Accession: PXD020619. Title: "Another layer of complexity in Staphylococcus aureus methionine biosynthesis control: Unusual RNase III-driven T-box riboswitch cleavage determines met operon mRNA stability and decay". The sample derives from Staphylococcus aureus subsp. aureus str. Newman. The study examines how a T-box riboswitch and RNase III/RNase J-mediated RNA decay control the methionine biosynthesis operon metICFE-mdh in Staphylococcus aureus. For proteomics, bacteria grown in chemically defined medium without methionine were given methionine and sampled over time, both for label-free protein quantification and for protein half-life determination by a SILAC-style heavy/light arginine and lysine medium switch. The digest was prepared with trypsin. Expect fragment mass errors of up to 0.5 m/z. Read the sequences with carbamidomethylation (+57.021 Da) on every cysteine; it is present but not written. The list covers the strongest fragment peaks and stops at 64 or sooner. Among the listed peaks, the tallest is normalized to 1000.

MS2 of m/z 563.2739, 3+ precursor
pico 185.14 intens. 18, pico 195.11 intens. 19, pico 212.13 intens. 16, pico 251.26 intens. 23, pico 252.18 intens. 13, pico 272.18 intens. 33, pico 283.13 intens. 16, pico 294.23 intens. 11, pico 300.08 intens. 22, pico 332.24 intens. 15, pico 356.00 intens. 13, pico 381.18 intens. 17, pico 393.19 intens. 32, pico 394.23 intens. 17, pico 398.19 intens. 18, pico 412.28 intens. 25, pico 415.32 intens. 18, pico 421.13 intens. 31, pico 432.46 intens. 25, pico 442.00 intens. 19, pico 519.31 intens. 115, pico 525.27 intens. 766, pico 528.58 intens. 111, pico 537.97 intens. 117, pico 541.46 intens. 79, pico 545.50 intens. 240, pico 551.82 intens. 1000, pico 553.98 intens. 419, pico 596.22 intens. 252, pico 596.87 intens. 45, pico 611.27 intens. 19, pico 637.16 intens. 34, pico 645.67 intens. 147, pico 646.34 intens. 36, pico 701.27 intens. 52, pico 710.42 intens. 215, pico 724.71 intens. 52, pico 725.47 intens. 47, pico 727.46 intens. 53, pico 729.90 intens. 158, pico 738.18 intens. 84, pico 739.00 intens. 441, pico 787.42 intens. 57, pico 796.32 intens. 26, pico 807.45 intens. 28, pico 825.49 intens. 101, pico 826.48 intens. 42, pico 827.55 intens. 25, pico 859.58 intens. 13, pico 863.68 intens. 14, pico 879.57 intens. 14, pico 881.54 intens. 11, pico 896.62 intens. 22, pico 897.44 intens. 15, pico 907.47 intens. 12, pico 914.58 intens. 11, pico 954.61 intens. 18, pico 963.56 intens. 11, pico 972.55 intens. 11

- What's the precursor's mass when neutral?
  The expression (m/z − 1.00728) × 3 evaluates to 1686.800 Da.

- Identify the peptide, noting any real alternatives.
  - NPGEVCPAK[+8.0142]WEEGAK[+8.0142] (prob. 0.99)

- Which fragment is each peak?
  {"412.28": "y4+", "541.46": "y5+", "727.46": "y6+", "432.46": "y7++", "596.22": "y10++", "645.67": "y11++", "739.00": "y13++", "787.42": "y14++", "525.27": "y14+++", "825.49": "b8+", "729.90": "y13-H2O++", "251.26": "b3-H2O+", "807.45": "b8-H2O+", "710.42": "y12++ or y6-NH3+", "826.48": "b8+ isotope"}